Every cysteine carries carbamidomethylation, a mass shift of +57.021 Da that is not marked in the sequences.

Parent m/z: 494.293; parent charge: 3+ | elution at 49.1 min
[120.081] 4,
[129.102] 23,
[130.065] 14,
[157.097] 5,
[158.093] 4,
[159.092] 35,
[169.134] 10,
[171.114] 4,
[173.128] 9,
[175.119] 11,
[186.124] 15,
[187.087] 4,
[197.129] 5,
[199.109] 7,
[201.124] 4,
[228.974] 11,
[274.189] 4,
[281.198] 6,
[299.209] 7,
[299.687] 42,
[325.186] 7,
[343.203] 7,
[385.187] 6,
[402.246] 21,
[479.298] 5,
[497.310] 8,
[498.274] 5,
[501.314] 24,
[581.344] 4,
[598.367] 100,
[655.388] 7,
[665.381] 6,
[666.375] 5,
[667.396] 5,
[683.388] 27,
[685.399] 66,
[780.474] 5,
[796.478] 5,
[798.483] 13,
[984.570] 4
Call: GKLPTWLSPVQVR
Confidence in the match: very strong
Close rivals: none
Mods: none; Formula: C69H113N19O17; Calculated monoisotopic mass: 1479.8562 Da; Bonds covered: 10 of 12; Neutral mass: 1479.857 Da
Assignments:
[120.081] 4 (?),
[129.102] 23 (?),
[130.065] 14 (?),
[157.097] 5 (?),
[158.093] 4 (y1-NH3),
[159.092] 35 (immonium W),
[169.134] 10 (int PV-CO),
[171.114] 4 (int PT-CO),
[173.128] 9 (int LS-CO),
[175.119] 11 (y1),
[186.124] 15 (b2),
[187.087] 4 (?),
[197.129] 5 (int PV),
[199.109] 7 (int PT),
[201.124] 4 (int LS),
[228.974] 11 (?),
[274.189] 4 (y2),
[281.198] 6 (b3-H2O),
[299.209] 7 (b3),
[299.687] 42 (y5++),
[325.186] 7 (int PVQ),
[343.203] 7 (y6++),
[385.187] 6 (int PTW),
[402.246] 21 (y3),
[479.298] 5 (b5-H2O),
[497.310] 8 (b5),
[498.274] 5 (int LPTW),
[501.314] 24 (y4),
[581.344] 4 (y5-NH3),
[598.367] 100 (y5),
[655.388] 7 (a6),
[665.381] 6 (b6-H2O),
[666.375] 5 (?),
[667.396] 5 (?),
[683.388] 27 (b6),
[685.399] 66 (y6),
[780.474] 5 (y7-H2O),
[796.478] 5 (b7),
[798.483] 13 (y7),
[984.570] 4 (y8)

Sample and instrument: The sample: organism: Metallosphaera javensis; material: whole cells; treatment: none (host monoculture). The sample was digested using trypsin. Instrument: Orbitrap Exploris 480; fragmentation: HCD.